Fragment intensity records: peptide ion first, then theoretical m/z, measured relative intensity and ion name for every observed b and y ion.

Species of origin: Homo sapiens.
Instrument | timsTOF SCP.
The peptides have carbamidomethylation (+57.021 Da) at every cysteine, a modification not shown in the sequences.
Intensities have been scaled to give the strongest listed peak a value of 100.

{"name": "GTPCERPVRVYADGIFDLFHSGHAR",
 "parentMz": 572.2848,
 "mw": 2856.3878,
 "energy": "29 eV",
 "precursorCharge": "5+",
 "Mz": [332.667, 406.202, 440.236, 520.257, 527.267, 527.268, 593.791, 664.327, 779.875],
 "int": [100, 64, 38, 44, 51, 40, 49, 13, 65],
 "ion": ["y6^2", "y7^2", "y4", "y9^2", "b9^2", "y5", "y10^2", "y6", "b14^2"]}

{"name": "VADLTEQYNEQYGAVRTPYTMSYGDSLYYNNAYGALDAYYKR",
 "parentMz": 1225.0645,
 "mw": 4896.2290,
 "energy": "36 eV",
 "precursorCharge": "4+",
 "Mz": [286.140, 399.224, 500.267, 500.271, 629.314, 629.341, 700.378, 757.373, 920.436, 969.963, 1022.992, 1056.547],
 "int": [90, 100, 58, 51, 67, 13, 86, 67, 59, 61, 58, 49],
 "ion": ["b3", "b4", "y8^2", "b5", "b6", "y4", "y5", "b7", "b8", "b17^2", "y17^2", "y9"]}

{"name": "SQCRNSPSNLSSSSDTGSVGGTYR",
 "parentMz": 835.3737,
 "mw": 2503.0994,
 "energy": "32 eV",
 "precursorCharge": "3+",
 "Mz": [553.273, 572.762, 646.273, 733.305, 804.339, 1012.469, 1186.533],
 "int": [82, 100, 69, 32, 69, 40, 14],
 "ion": ["y5", "b10^2", "b5", "b6", "b15^2", "y10", "y12"]}

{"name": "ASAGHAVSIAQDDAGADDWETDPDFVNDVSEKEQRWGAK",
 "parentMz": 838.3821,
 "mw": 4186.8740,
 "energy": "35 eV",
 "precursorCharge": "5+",
 "Mz": [275.171, 397.711, 424.194, 437.730, 495.231, 497.259, 554.773, 566.299, 594.299, 609.815, 612.286, 617.352, 647.805, 659.349, 676.315, 681.331, 716.863, 745.410, 773.884, 794.416, 823.418, 826.861, 865.453, 874.453, 919.901, 954.466, 993.511, 1002.992, 1060.506, 1108.538, 1111.030, 1131.591, 1175.551, 1223.565],
 "int": [42, 23, 49, 68, 23, 87, 79, 35, 91, 97, 43, 17, 52, 38, 62, 43, 21, 40, 51, 38, 55, 33, 62, 6, 51, 31, 22, 100, 25, 42, 12, 6, 17, 8],
 "ion": ["y3", "b9^2", "b5", "y7^2", "b6", "b11^2", "b12^2", "y9^2", "b7", "y10^2", "b13^2", "y5", "b14^2", "y11^2", "b15^2", "b8", "y12^2", "y6", "y13^2", "b9", "y14^2", "b18^2", "b10", "y7", "b19^2", "y16^2", "b11", "y17^2", "y18^2", "b12", "y19^2", "y9", "y20^2", "b13"]}

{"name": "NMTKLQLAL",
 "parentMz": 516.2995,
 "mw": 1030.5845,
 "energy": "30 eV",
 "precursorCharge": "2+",
 "Mz": [316.223, 347.138, 475.233, 557.366, 588.317, 685.461, 716.376, 786.508, 829.460],
 "int": [38, 100, 75, 57, 71, 78, 81, 16, 68],
 "ion": ["y3", "b3", "b4", "y5", "b5", "y6", "b6", "y7", "b7"]}

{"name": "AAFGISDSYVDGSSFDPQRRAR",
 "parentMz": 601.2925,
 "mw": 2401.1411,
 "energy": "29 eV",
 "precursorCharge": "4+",
 "Mz": [290.150, 347.171, 392.238, 610.318, 638.829, 696.342, 745.877, 827.408, 870.924, 928.438, 971.954, 1028.496, 1045.565],
 "int": [39, 16, 67, 48, 80, 100, 34, 35, 31, 33, 22, 54, 34],
 "ion": ["b3", "b4", "y6^2", "y10^2", "y11^2", "y12^2", "y13^2", "y14^2", "y15^2", "y16^2", "y17^2", "y18^2", "y8"]}

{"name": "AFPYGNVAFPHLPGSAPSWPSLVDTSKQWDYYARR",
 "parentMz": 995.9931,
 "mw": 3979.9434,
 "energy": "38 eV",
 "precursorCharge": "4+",
 "Mz": [219.113, 316.166, 536.250, 643.325, 650.293, 728.384, 737.365, 749.362, 778.388, 900.955, 992.997, 1029.490, 1086.037, 1178.079],
 "int": [59, 52, 72, 100, 65, 71, 79, 31, 22, 62, 20, 24, 68, 71],
 "ion": ["b2", "b3", "b5", "y9^2", "b6", "y5", "y11^2", "b7", "b15^2", "y14^2", "y16^2", "y7", "y17^2", "y19^2"]}

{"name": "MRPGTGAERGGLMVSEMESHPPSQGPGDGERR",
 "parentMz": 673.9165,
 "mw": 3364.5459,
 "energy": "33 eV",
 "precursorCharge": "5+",
 "Mz": [288.149, 400.690, 422.207, 486.236, 517.284, 529.752, 578.279, 592.304, 600.292, 626.805, 657.824, 671.329, 689.333, 695.335, 738.851, 750.874, 815.395, 880.916, 988.953, 1057.482],
 "int": [89, 23, 40, 40, 42, 58, 100, 37, 34, 37, 73, 47, 26, 75, 44, 54, 44, 28, 35, 19],
 "ion": ["b2", "b8^2", "y8^2", "y9^2", "y4", "y10^2", "y11^2", "b12^2", "b6", "y12^2", "b13^2", "b7", "y6", "y13^2", "y14^2", "b15^2", "b16^2", "b17^2", "b19^2", "b20^2"]}

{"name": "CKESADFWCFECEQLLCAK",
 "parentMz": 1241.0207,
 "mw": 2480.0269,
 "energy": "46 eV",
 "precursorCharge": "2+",
 "Mz": [289.133, 378.181, 576.245, 604.349, 691.272, 732.407, 838.340, 861.450],
 "int": [82, 100, 73, 100, 62, 26, 56, 12],
 "ion": ["b2", "y3", "b5", "y5", "b6", "y6", "b7", "y7"]}

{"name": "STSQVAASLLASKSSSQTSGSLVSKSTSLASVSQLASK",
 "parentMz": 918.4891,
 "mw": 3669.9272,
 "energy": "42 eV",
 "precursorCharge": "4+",
 "Mz": [317.182, 404.178, 418.266, 503.246, 574.283, 633.357, 645.320, 732.352, 747.412, 819.457, 890.494, 939.974],
 "int": [33, 100, 41, 39, 46, 47, 39, 20, 61, 41, 34, 28],
 "ion": ["y6^2", "b4", "y4", "b5", "b6", "y6", "b7", "b8", "y15^2", "y8", "y9", "b20^2"]}